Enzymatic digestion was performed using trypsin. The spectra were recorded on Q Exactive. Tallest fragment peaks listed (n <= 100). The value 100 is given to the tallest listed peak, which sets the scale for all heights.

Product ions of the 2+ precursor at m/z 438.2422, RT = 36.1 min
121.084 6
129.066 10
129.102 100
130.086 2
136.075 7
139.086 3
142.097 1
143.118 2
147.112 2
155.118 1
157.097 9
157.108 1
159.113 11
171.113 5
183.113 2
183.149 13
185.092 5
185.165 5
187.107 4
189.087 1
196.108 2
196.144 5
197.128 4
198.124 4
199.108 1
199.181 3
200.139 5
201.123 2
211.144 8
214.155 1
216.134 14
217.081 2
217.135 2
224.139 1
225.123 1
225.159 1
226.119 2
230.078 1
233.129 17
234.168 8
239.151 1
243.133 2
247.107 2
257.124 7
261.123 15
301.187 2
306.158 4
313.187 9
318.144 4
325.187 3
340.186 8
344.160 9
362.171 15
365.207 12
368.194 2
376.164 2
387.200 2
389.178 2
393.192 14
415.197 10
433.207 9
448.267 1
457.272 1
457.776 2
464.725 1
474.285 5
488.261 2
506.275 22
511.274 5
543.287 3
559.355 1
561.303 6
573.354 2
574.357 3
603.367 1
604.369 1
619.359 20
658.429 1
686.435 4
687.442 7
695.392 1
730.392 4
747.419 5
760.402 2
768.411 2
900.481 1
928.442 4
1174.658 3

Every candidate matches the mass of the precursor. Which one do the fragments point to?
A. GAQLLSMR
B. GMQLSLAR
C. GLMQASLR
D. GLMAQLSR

A - GAQLLSMR.

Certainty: very high
Identified fragments: b2 129.066; y1-H2O 157.108; b3 257.124; y2 306.158; y6-H2O++ 365.207; y3-NH3 376.164; y3 393.192; y4-H2O 488.261; y4 506.275; y5 619.359; y6-NH3 730.392; y6 747.419